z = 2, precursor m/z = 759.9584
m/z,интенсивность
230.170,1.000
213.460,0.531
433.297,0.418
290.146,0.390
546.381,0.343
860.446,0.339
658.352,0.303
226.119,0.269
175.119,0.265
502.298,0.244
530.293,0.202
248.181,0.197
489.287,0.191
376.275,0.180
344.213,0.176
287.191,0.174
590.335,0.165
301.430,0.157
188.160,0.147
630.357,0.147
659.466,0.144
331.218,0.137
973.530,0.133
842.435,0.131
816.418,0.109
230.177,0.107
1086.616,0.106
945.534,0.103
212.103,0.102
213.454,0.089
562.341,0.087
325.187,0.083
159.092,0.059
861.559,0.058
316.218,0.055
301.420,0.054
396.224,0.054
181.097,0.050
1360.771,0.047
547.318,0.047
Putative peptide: [TMT6plex]-GGWQTTILGK[TMT6plex]
Posterior probability: 99%
PTMs: a TMT 6/10/11-plex tag on the N-terminus and a TMT 6/10/11-plex tag on K10
Formula: C64[13C]8H117N15[15N]2O18
Error: +3.3 ppm
Explained intensity: 57%
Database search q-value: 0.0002
Source protein: Protein unc-80 homolog (Unc80, Q8BLN6)
Location: 511-520
Precursor neutral mass: 1517.902 Da
Stretches of unproven order: none
Labelled peaks:
159.092 imm W
230.170 intact tag
287.191 b1
316.218 a2
344.213 b2
376.275 y1
433.297 y2
502.298 a3
530.293 b3
546.381 y3
630.357 a4
658.352 b4
659.466 y4
842.435 b6-H2O
860.446 b6
861.559 y6
945.534 a7
973.530 b7
1086.616 b8

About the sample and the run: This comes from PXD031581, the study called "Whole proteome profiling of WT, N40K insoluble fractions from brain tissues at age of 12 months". In terms of species, the sample is from Mus musculus. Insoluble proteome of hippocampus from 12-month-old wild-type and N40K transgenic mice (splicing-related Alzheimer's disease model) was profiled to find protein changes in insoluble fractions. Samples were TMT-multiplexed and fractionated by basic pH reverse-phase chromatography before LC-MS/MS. Sample details: run type: fraction series; material: hippocampus; time: 12 months of age; extract: RIPA-insoluble fraction (8 M urea, 2% SDS); tmt mix: wild type and N40K transgenic; fraction: 30. Enzymatic digestion was performed using trypsin. Precursors were fragmented using HCD; instrument: Q Exactive HF.